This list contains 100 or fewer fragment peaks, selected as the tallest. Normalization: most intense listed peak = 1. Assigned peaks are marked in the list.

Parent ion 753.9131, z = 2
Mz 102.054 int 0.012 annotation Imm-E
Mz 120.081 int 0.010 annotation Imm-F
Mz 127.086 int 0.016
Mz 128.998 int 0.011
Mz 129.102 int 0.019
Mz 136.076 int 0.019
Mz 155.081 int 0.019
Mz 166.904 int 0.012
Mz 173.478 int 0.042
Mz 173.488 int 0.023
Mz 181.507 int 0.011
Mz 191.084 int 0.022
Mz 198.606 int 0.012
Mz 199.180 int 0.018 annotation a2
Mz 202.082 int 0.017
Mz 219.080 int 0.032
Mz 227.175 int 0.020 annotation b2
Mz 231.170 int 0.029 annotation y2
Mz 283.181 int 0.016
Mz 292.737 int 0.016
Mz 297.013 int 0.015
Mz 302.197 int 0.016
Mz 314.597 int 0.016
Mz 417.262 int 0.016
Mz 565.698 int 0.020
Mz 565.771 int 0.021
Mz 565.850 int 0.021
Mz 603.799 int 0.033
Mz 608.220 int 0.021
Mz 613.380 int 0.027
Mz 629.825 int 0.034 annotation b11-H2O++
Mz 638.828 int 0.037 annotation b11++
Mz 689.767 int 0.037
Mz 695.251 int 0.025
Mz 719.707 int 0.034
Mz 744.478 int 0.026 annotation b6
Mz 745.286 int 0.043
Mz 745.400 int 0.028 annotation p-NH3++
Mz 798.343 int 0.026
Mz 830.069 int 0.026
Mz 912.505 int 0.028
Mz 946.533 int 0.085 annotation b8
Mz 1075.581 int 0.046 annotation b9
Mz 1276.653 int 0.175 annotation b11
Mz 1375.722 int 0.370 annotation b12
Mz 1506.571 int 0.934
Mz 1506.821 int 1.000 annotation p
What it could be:
* LLLRTFSDESNVL | very high, 99%
Formula: C67H111N17O22 | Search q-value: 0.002 | Taxon: Homo sapiens | Measured neutral mass: 1505.812 Da

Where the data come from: The analysed material came from Homo sapiens. Sample details: run type: fraction series; strain: SK-N-MC expressing HLA-A*02:01; material: cells; health: Ewing sarcoma; treatment: untreated; extract: HLA class I peptides (bb7.2 immunoprecipitation); fraction: 10. Was there a digestion step? No, the peptides were measured without protease treatment. Mass spectrometer used: Orbitrap Fusion.